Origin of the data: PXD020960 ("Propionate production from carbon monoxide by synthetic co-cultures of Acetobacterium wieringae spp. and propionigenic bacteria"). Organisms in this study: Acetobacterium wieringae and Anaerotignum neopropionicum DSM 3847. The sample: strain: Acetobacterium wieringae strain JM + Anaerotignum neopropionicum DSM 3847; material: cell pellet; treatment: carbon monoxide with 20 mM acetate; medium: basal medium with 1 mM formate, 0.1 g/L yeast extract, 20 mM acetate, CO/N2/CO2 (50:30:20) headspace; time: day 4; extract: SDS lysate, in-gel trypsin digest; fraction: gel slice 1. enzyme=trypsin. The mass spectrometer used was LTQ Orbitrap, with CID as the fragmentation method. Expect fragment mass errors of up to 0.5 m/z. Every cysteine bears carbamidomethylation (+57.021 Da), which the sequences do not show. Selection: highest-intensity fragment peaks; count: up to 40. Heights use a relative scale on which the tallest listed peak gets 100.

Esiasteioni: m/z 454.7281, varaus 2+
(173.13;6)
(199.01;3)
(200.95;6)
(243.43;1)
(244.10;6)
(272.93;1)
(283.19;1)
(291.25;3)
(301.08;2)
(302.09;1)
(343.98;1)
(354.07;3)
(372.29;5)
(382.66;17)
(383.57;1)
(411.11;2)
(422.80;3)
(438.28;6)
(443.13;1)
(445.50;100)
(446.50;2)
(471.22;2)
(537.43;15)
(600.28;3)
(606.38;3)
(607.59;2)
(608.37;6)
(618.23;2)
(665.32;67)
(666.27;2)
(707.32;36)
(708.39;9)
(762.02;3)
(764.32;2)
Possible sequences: {"SGVGAVM[Oxidation]GSK": "near certain"}
Monoisotopic mass: 907.4433 Da | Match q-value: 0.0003 | Neutral mass: 907.442 Da | Residues the ladder does not order: S1-G2, G8-K10
Peak labels:
(173.13;6) [n/a]
(199.01;3) [n/a]
(200.95;6) [n/a]
(243.43;1) [n/a]
(244.10;6) [b3]
(272.93;1) [n/a]
(283.19;1) [n/a]
(291.25;3) [y3]
(301.08;2) [n/a]
(302.09;1) [n/a]
(343.98;1) [n/a]
(354.07;3) [b5-H2O]
(372.29;5) [b5]
(382.66;17) [y8^2+]
(383.57;1) [n/a]
(411.11;2) [n/a]
(422.80;3) [n/a]
(438.28;6) [y4]
(443.13;1) [n/a]
(445.50;100) [p-H2O^2+]
(446.50;2) [n/a]
(471.22;2) [b6]
(537.43;15) [y5]
(600.28;3) [b7-H2O]
(606.38;3) [n/a]
(607.59;2) [n/a]
(608.37;6) [y6]
(618.23;2) [b7]
(665.32;67) [y7]
(666.27;2) [y7 13C]
(707.32;36) [n/a]
(708.39;9) [n/a]
(762.02;3) [n/a]
(764.32;2) [n/a]